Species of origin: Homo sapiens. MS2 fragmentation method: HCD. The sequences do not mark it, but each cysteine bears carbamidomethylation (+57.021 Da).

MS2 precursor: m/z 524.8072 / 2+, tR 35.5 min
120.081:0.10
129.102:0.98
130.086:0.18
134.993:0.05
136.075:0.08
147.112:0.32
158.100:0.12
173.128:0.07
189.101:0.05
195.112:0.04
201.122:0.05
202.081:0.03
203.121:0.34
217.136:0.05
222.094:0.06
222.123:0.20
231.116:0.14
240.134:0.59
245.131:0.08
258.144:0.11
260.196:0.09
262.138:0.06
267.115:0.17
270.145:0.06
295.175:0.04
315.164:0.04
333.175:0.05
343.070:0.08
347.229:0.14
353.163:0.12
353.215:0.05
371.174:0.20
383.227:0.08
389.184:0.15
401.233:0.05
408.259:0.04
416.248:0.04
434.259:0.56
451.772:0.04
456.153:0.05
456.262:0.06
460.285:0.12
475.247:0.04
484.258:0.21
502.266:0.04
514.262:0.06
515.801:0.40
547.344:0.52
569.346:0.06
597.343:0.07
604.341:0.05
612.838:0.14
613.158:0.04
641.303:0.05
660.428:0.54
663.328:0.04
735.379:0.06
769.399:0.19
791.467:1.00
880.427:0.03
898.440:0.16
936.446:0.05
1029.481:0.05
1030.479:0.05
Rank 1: EKMLISSIK - 0.99
Mods: none
Elemental formula: C46H85N11O14S
Monoisotopic mass: 1047.5998 Da
Precursor mass error: +0.0 ppm
Observed mass: 1047.600 Da
Annotation:
y7 791.47
y1-H2O 129.10
b2-H2O 240.13
y4 434.26
y6 660.43
y5 547.34
precursor-H2O++ 515.80
y1 147.11
b4-H2O 484.26
b3-H2O 371.17
y1-NH3 130.09
b3 389.18
y3 347.23
y8++ 460.29
b2 258.14
y2 260.20
ML internal 245.13
IS-CO internal 173.13
b5-H2O 597.34
ML-CO internal 217.14
IS internal 201.12
y8-NH3++ 451.77
b4 502.27
y4-H2O 416.25